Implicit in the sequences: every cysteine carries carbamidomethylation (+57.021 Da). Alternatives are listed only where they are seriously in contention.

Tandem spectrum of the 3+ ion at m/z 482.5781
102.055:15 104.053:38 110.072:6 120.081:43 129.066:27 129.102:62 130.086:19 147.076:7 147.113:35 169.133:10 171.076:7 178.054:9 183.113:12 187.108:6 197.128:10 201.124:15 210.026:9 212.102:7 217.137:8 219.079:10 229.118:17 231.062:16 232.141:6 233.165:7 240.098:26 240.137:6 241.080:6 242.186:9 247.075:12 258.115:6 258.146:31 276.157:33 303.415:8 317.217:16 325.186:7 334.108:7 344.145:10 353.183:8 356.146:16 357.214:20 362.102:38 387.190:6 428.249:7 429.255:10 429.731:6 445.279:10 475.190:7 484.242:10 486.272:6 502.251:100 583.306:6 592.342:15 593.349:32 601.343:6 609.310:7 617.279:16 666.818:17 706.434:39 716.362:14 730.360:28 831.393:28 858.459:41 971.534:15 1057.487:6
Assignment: IDDMIKLDPEEK
Probability correct: 99%
Modified residues: none
Chemical formula: C62H104N14O23S
Precursor error: +0.4 ppm
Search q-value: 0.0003
Labelled peaks: 502.251 y4; 129.102 y1-H2O; 858.459 y7; 362.102 internal-DDM; 104.053 imm(M); 147.113 y1; 276.157 y2; 258.146 y2-H2O; 730.360 y6; 357.214 internal-KLD; 130.086 y1-NH3; 666.818 y11++; 229.118 b2; 356.146 internal-PEE; 231.062 internal-DD; 617.279 y5; 102.055 imm(E); 201.124 a2; 971.534 y8; 716.362 b6; 247.075 internal-DM; 344.145 b3; 484.242 y4-H2O; 219.079 internal-DM-CO; 242.186 internal-IK; 475.190 b4; 609.310 y10++; 486.272 y8++; 429.731 y7++; 387.190 y3-H2O

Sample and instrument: The digestion used trypsin. MS2 spectra: HCD, acquired on Q Exactive.